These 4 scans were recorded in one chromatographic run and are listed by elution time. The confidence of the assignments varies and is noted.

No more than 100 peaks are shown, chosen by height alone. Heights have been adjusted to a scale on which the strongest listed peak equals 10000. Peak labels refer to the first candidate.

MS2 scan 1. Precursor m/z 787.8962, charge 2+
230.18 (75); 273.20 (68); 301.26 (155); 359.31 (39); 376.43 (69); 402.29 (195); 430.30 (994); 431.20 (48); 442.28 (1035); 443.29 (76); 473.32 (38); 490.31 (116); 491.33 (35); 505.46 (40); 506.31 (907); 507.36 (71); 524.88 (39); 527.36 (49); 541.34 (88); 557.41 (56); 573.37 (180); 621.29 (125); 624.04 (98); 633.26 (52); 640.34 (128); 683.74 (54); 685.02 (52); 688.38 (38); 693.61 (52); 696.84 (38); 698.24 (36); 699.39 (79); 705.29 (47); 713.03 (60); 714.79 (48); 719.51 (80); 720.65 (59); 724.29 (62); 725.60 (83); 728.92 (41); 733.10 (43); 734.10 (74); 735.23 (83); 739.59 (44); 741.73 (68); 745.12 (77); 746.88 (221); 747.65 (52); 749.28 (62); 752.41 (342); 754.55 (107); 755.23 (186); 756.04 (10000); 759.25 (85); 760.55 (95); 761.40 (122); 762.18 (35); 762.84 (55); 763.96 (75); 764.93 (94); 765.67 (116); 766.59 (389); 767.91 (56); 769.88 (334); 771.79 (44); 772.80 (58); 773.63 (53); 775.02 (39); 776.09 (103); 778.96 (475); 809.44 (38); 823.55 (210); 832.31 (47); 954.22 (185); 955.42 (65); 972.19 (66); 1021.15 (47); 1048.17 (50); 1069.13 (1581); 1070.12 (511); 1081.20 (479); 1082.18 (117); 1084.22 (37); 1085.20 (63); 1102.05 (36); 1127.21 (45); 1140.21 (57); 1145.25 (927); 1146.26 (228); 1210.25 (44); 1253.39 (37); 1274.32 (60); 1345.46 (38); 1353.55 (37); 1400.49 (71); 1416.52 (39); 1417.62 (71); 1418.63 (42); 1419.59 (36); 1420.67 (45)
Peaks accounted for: y4+ 506.31, b2+ +[+229.1629]-AE 430.30, prec-H2O++ 778.96, b2+ iso1 431.20, y4+ iso1 507.36
Likeliest peptide: [+229.1629]-AEPPQAMN[+0.9840]ALM[+15.9949]R
Chance of being right: 0.98
Organism: Homo sapiens
Observed mass: 1573.778 Da

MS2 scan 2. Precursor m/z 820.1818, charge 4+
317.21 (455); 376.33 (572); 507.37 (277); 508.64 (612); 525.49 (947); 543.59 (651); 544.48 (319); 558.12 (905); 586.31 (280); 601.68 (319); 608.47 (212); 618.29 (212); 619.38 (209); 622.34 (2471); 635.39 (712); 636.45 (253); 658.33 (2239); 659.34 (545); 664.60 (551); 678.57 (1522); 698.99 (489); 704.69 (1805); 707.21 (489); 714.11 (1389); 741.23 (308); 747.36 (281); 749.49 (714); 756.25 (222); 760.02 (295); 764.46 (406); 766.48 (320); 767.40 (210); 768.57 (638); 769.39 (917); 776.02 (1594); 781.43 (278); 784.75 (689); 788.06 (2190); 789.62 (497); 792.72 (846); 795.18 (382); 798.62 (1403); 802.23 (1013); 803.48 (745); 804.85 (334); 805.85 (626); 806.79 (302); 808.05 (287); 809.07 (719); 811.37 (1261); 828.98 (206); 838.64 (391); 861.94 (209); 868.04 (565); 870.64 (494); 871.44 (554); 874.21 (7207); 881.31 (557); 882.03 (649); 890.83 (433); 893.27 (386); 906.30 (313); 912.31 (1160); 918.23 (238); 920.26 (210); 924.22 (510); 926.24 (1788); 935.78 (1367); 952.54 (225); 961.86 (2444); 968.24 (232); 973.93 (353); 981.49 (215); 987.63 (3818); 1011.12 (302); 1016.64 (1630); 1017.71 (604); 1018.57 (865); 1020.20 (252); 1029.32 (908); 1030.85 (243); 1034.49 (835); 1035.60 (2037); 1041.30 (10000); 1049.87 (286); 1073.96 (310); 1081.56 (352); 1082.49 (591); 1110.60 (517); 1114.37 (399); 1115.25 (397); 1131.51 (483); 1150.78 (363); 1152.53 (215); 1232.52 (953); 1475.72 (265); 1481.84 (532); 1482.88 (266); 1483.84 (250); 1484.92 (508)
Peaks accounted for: y1+ +K[+229.1629] 376.33, y2+ +M 507.37, y3+ +Q 635.39, y4+ +E 764.46, y6++ +RE 525.49, y9++ +TQE 704.69, y13++ 926.24, y14++ +A 961.86, y18+++ 874.21, y19+++ +D 912.31, y21+++ +PE 987.63, b1+ +[+229.1629]-S 317.21, b4+ +PED 658.33, b6++ +K[+229.1629]V 558.12, b7++ +Q 622.34, b8++ +I 678.57, b9++ +A 714.11, b13++ 935.78, b15-H2O++ 1041.30, y3+ iso1 636.45, b4+ iso1 659.34
Likeliest peptide: [+229.1629]-SPEDK[+229.1629]VQIAANEETQEREEQMK[+229.1629] picked at isotope +1
Chance of being right: 0.55
Alternatives: [+229.1629]-SPEDK[+229.1629]VQIAAN[+0.9840]EETQEREEQMK[+229.1629] [0.30]; [+229.1629]-SPEDK[+229.1629]VQIAANEETQ[+0.9840]EREEQMK[+229.1629] [0.10]
Organism: Homo sapiens
Observed mass: 3276.698 Da (M+1 peak)

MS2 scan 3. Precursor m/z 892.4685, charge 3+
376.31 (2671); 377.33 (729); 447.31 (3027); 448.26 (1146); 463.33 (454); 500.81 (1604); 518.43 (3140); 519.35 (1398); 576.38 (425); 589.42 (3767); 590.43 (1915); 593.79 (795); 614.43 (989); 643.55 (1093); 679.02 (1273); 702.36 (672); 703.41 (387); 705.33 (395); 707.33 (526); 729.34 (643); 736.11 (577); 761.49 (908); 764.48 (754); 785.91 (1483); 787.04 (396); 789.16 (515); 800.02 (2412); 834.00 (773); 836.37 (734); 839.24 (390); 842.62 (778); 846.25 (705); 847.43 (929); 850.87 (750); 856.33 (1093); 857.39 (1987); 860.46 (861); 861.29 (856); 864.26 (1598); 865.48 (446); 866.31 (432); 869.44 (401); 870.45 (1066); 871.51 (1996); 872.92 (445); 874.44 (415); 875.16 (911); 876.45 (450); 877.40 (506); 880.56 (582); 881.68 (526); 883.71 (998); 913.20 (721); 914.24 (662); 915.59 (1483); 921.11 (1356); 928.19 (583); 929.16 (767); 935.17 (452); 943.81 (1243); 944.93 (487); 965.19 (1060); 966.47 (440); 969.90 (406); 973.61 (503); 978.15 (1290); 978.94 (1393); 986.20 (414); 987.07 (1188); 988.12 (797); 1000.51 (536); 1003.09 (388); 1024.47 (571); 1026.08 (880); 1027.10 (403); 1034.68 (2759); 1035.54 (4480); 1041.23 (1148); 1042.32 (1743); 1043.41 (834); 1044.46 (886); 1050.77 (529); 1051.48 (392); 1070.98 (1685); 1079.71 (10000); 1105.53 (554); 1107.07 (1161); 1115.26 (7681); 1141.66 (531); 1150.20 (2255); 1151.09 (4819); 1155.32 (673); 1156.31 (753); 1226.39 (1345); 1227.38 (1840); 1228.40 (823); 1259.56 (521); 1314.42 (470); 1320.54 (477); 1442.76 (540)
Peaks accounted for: y1+ +K[+229.1629] 376.31, y2+ +A 447.31, y3+ +A 518.43, y4+ +A 589.42, y15++ 874.44, b5+ 857.39, b11+ 1442.76, b14++ +EEE 915.59, b15++ +G 943.81, b18++ +SLA 1079.71, b19++ +A 1115.26, y1+ iso1 377.33, y2+ iso1 448.26, y3+ iso1 519.35, y4+ iso1 590.43
Likeliest peptide: [+229.1629]-QQLEEALN[+0.9840]ASQEEEGSLAAAK[+229.1629]
Chance of being right: 0.65
Alternatives: [+229.1629]-Q[+0.9840]QLEEALNASQEEEGSLAAAK[+229.1629] [0.20]; [+229.1629]-QQ[+0.9840]LEEALNASQEEEGSLAAAK[+229.1629] [0.05]
Organism: Homo sapiens
Observed mass: 2674.384 Da

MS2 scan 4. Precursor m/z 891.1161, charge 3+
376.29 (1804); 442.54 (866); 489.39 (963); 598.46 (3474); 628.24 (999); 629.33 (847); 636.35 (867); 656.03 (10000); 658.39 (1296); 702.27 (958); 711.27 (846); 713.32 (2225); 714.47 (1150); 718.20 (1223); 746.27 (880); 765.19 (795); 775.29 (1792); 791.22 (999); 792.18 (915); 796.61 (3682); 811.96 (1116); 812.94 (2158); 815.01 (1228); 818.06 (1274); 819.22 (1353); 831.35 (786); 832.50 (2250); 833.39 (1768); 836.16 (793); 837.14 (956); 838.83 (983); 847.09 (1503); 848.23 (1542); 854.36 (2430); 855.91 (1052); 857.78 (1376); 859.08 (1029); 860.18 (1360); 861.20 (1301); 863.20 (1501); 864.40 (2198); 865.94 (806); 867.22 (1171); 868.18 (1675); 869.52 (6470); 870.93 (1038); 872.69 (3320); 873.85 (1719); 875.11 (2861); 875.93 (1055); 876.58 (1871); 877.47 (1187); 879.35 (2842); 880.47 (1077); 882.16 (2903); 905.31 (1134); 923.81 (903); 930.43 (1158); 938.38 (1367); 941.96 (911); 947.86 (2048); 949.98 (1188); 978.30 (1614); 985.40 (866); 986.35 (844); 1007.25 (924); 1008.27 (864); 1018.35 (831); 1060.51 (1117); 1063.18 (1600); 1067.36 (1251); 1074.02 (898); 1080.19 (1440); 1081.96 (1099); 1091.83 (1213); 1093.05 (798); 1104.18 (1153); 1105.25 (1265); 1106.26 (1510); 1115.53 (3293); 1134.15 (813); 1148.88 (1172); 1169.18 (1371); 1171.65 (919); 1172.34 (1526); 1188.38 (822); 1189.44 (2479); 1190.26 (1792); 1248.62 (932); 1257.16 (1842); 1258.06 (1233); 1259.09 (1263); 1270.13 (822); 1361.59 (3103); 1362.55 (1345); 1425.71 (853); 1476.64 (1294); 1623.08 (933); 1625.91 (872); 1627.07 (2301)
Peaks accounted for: y7++ 598.46, y8++ +D 656.03, y9+ +N[+0.9840] 1425.71, y9++ 713.32, y17++ 1172.34, b4+ 658.39, b10+ 1361.59, b11+ +D 1476.64, b16++ 1169.18, b8+ or y16++ 1115.53, b10+ iso1 1362.55
Likeliest peptide: [+229.1629]-VLSEC[+57.0215]SPLMN[+0.9840]DIFNK[+229.1629]EC[+57.0215]R
Chance of being right: 0.98
Organism: Homo sapiens
Observed mass: 2670.326 Da

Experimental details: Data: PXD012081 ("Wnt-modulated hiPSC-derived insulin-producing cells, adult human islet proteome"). The sample is from Homo sapiens. Sample conditions: run type: fraction series; material: hiPSC-derived pancreatic endocrine cells and adult pancreatic islets (mixed in TMT pool); extract: basic pH reversed-phase peptide fraction. Protease for the digest: trypsin. Peptides were fragmented with CID and the spectra were recorded on Orbitrap Fusion. Low-resolution MS/MS; allow 0.5 m/z on fragment masses.